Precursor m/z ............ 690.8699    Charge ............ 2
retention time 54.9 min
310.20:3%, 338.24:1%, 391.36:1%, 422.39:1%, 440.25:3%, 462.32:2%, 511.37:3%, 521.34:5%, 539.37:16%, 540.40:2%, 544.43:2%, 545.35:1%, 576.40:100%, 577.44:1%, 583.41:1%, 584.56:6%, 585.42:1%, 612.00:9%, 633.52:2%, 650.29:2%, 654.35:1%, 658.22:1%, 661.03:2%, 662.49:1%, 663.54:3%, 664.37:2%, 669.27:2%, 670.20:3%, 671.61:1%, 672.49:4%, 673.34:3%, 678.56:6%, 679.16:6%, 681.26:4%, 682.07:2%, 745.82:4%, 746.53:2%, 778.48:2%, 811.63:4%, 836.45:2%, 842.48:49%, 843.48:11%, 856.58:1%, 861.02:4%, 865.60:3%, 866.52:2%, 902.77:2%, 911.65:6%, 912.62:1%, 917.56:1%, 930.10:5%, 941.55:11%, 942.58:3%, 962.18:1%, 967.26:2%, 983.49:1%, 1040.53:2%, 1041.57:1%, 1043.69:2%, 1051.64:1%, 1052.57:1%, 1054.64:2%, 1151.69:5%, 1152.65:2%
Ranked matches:
* TGAPIVPM[Oxidation]FIYR	firm
Elemental formula: C65H101N15O16S
Theoretical neutral mass: 1379.7271 Da
Error: -1.4 ppm
Intensity explained: 66%
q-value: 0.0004
Assignments:
- y6, 842.48
- y7, 941.55
- y9, 1151.69
- y9(2+), 576.40
- y10(2+), 612.00
- b5, 440.25
- b6, 539.37
- b4-NH3, 310.20
- b6-H2O, 521.34
- a6, 511.37
- b6+i, 540.40
- y6+i, 843.48
- y7+i, 942.58
- y9+i, 1152.65

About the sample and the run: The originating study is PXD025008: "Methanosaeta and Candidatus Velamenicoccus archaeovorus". Conditions of this sample: run type: fraction series; organism: Methanosaeta and Candidatus Velamenicoccus archaeovorus (enrichment culture); material: cells; medium: methanogenic medium with limonene as carbon source; extract: 10 000 S pellet (10kS cells); fraction: gel slice 01. The proteins were cleaved with trypsin. Instrument and fragmentation method: LTQ Orbitrap Velos, CID. Fragments were measured at unit resolution, so match them within 0.5 m/z.